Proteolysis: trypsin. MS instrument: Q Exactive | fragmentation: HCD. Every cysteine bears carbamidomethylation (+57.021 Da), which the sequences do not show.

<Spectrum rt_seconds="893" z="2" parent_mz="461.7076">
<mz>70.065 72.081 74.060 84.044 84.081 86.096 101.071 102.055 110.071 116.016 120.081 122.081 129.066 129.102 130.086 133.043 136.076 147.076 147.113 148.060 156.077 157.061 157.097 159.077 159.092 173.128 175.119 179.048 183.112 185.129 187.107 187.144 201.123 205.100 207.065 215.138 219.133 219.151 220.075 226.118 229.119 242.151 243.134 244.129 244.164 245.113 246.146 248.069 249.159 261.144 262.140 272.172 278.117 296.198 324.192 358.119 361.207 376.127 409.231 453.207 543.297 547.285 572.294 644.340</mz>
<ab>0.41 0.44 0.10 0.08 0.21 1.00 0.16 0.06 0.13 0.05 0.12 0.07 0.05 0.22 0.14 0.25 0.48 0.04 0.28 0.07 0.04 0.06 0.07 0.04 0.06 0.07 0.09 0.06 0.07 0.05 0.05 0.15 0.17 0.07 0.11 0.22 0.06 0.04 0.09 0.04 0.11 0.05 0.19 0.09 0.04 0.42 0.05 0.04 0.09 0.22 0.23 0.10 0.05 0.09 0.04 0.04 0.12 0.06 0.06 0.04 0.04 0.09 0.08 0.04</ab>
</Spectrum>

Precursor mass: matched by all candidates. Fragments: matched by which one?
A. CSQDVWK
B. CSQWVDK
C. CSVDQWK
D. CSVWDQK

B, sequence CSQWVDK.

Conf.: probable, 95%
Explained peaks: 72.08 (imm. V), 84.04 (imm. Q-NH3), 84.08 (imm. K-NH3), 101.07 (imm. Q), 129.10 (y1-H2O), 130.09 (y1-NH3), 133.04 (a1), 147.11 (y1), 159.09 (imm. W), 220.08 (a2), 244.13 (y2-H2O), 245.11 (y2-NH3), 248.07 (b2), 262.14 (y2), 358.12 (b3-H2O), 361.21 (y3), 376.13 (b3), 547.29 (y4)